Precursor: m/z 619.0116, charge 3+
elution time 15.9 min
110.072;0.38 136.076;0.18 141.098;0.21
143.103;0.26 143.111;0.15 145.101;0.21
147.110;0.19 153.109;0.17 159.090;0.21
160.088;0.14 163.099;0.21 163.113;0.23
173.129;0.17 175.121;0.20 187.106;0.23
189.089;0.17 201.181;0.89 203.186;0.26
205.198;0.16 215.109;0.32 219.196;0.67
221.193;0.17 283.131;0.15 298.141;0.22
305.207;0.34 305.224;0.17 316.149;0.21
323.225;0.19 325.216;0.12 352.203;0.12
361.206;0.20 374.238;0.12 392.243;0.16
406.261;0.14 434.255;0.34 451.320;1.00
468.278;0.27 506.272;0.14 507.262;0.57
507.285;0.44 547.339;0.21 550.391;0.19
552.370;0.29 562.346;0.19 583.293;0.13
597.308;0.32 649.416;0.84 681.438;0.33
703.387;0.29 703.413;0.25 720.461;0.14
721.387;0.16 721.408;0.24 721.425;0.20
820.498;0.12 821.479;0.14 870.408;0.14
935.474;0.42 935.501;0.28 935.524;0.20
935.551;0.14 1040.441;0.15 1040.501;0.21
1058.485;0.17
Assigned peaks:
y1: 451.320
y3: 649.416
b2: 507.262
b4-H2O: 703.387
y2: 552.370
b6: 935.501
b4: 721.408
int TVD-H2O: 298.141
int TVD: 316.149
b1: 392.243
y4: 720.461
y3++: 325.216
Putative IDs:
#1 (itraq8)-SDITVDVTAPTK(itraq8), probability 99%
Modified residues: an iTRAQ 8-plex tag on the N-terminus and an iTRAQ 8-plex tag on K12
Calculated monoisotopic mass: 1854.0560 Da
Precursor error: -23.2 ppm
Explained intensity: 27%
Backbone bonds with an ion: 8 of 11
Protein: MICOS complex subunit MIC60 (Ahy_A03g011917, A0A445DS28)
Location: 166-177

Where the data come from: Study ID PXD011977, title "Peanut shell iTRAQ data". The sample was taken from Arachis hypogaea. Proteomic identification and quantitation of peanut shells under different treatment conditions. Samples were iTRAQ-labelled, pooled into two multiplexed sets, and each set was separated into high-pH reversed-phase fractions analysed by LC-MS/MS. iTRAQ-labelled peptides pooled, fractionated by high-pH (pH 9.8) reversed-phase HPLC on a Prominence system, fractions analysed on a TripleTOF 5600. The sample: run type: fraction series; material: shell; extract: high-pH reversed-phase peptide fraction; itraq channels: mixed treatment conditions. Proteolytic enzyme: trypsin. MS/MS acquired on TripleTOF 5600.